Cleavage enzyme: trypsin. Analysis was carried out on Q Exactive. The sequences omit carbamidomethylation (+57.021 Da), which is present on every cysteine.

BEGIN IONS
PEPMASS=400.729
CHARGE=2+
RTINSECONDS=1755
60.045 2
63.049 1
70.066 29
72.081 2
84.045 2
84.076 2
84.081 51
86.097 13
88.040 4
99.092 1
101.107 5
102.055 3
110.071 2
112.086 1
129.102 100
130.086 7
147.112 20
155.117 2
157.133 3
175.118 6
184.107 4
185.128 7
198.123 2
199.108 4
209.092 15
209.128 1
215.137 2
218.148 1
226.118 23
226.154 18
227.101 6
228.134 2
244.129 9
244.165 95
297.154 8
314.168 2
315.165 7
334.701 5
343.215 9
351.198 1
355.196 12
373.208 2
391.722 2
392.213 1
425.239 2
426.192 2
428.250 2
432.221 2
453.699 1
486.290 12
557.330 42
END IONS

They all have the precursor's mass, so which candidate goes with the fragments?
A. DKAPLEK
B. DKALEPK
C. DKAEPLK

B, DKALEPK. Tally of matched b and y ions: 6 for A, 9 for B and 6 for C.

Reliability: almost certain, 99%
Explained peaks: 147.112 y1 | 244.165 y2 | 373.208 y3 | 486.290 y4 | 557.330 y5 | 343.215 y6++ | 244.129 b2 | 315.165 b3 | 428.250 b4 | 129.102 y1-H2O | 130.086 y1-NH3 | 226.154 y2-H2O | 355.196 y3-H2O | 334.701 y6-NH3++ | 226.118 b2-H2O | 227.101 b2-NH3 | 297.154 b3-H2O | 88.040 a1 | 391.722 precursor-H2O++ | 392.213 precursor-NH3++ | 157.133 int(AL-CO) | 185.128 int(AL) | 314.168 int(ALE) | 70.066 imm P | 84.045 imm E-H2O | 84.081 imm K-NH3 | 86.097 imm L/I | 101.107 imm K | 102.055 imm E